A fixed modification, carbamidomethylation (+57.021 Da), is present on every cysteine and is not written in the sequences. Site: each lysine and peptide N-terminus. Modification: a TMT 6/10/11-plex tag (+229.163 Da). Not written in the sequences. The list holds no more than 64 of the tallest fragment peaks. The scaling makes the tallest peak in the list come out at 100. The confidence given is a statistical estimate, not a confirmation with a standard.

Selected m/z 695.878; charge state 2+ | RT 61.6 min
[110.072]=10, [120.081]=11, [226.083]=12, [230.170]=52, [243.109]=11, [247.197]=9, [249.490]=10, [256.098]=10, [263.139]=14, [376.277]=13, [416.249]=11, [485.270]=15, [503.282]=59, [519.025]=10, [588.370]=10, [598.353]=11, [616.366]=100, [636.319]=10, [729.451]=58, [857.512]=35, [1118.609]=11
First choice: WSLLQNQTAT, probability 99%
Molecular formula: C59[13C]4H100N15[15N]O19; Calculated monoisotopic mass: 1389.7455 Da; Cleavages seen: 5 of 9; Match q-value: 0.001; Observed mass: 1389.741 Da
Ions assigned: intact tag (230.17), int QN (243.11), b1 (416.25), b2-H2O (485.27), b2 (503.28), a3 (588.37), b3-H2O (598.35), b3 (616.37), b4 (729.45), b5 (857.51)

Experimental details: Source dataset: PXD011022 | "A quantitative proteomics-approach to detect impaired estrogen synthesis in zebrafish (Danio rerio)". The biological material was derived from Danio rerio. The sample: material: liver; time: 21 days exposure. Proteins were proteolysed with trypsin. Mass spectrometer: Q Exactive.